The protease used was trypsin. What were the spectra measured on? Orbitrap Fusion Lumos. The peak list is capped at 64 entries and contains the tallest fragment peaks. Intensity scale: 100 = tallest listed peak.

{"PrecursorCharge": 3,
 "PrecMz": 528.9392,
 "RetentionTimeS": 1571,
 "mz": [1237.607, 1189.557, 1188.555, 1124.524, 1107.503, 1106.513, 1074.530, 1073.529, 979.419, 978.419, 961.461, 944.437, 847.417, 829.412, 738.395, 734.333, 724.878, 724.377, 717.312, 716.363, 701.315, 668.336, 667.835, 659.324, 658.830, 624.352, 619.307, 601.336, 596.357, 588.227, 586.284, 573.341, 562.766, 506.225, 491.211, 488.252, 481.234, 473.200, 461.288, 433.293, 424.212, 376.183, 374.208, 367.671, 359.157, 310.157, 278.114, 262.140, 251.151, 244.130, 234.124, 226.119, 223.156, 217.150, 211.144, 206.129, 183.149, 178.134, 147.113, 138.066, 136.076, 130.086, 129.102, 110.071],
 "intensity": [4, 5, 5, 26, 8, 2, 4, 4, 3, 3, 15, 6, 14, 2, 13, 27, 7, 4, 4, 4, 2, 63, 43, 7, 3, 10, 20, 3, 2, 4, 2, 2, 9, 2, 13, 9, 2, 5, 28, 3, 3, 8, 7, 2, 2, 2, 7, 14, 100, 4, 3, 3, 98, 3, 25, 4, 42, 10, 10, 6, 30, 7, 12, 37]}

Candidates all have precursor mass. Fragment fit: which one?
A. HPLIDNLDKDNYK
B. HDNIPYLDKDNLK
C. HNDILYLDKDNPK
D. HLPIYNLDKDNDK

The answer is D. The b and y ion matches total 8 for A, 2 for B, 4 for C and 21 for D.

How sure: 99%
Marked peaks: 147.11 = y1, 262.14 = y2, 376.18 = y3, 491.21 = y4, 619.31 = y5, 310.16 = y5^2, 734.33 = y6, 367.67 = y6^2, 847.42 = y7, 424.21 = y7^2, 961.46 = y8, 481.23 = y8^2, 1124.52 = y9, 562.77 = y9^2, 1237.61 = y10, 667.84 = y11^2, 724.38 = y12^2, 251.15 = b2, 461.29 = b4, 624.35 = b5, 738.40 = b6, 129.10 = y1-18, 130.09 = y1-17, 244.13 = y2-18, 359.16 = y3-17, 473.20 = y4-18, 717.31 = y6-17, 829.41 = y7-18, 944.44 = y8-17, 1106.51 = y9-18, 1107.50 = y9-17, 658.83 = y11-18^2, 659.32 = y11-17^2, 223.16 = a2, 433.29 = a4, 596.36 = a5, 183.15 = internal LP-28, 211.14 = internal LP, 278.11 = internal YN, 374.21 = internal PIY, 488.25 = internal PIYN, 506.23 = internal YNLD, 601.34 = internal PIYNL, 716.36 = internal PIYNLD, 110.07 = imm(H), 136.08 = imm(Y), 668.34 = y11^2 isotope